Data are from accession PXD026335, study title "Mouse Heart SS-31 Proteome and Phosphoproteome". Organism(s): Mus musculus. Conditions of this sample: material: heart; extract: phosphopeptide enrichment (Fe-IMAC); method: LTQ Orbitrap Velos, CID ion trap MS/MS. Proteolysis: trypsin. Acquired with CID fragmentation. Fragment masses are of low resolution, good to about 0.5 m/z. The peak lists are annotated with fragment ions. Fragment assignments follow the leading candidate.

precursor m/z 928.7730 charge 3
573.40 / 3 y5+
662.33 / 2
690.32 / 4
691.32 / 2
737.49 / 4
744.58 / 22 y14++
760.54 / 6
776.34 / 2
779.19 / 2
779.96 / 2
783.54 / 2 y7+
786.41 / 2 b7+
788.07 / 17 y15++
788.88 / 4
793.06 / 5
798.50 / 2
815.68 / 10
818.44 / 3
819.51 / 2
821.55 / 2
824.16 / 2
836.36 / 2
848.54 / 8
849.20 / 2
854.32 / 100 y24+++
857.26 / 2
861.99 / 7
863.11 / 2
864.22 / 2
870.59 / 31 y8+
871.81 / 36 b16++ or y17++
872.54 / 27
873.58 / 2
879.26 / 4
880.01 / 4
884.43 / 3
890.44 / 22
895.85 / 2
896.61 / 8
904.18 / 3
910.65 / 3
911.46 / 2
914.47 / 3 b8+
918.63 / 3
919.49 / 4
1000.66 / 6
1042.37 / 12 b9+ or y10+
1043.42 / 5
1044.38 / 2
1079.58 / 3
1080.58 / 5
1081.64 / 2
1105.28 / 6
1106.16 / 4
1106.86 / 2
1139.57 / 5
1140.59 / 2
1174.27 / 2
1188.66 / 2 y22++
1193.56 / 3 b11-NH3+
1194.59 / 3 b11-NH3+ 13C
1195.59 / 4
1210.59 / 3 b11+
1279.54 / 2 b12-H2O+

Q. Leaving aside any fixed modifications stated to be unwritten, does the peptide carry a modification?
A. Yes (cyclisation to pyroglutamate on the N-terminus and phosphorylation on S5).

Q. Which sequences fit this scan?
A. [Gln->pyro-Glu]-QIPSS[Phospho]PLQQPASPNHPGDSPLPTEAR
Estimated confidence: fairly confident
Not ruled out: [Gln->pyro-Glu]-QIPS[Phospho]SPLQQPASPNHPGDSPLPTEAR (doubtful)

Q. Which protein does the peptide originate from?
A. Supervillin (Svil, Q8K4L3), residues 230 to 255.